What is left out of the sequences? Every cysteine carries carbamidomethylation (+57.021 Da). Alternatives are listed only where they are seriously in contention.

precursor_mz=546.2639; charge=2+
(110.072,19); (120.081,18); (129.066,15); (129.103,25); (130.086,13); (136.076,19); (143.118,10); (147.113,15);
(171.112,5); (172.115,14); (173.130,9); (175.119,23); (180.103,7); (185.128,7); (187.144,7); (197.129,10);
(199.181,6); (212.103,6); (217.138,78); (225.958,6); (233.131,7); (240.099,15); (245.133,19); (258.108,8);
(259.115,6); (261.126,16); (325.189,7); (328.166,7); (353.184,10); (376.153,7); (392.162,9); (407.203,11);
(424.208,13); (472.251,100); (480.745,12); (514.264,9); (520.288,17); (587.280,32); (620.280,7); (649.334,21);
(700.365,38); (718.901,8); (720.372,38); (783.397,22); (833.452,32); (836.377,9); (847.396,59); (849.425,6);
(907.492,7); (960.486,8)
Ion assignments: {"y1": 175.12, "a2": 217.14, "internal LM[Oxidation]-CO": 233.13, "b2": 245.13, "internal LM[Oxidation]": 261.13, "internal M[Oxidation]LD": 376.15, "b3": 392.16, "y7 2+": 424.21, "y4": 472.25, "y8 2+": 480.75, "prec-CH4SO 2+": 514.26, "y5": 587.28, "b5": 620.28, "y6": 700.37, "y7-CH4SO": 783.40, "y7": 847.40, "y8": 960.49}
Potential peptides:
#1 MLM[Oxidation]LDPAER [0.99]
Formula: C45H78N12O15S2; Calculated mass: 1090.5151 Da; Matched intensity: 53%; Backbone bonds with an ion: 6 of 8; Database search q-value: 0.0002; Observed mass: 1090.513 Da; Residues the ladder does not order: P6-E8

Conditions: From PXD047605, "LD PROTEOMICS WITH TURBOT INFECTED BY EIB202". This sample is of Scophthalmus maximus origin. Sample details: material: liver lipid droplets; time: 48 hours post-injection; treatment: PBS injection (control). The protein sample was treated with trypsin for digestion. The fragmentation method was HCD, and the measurements were made on Q Exactive HF.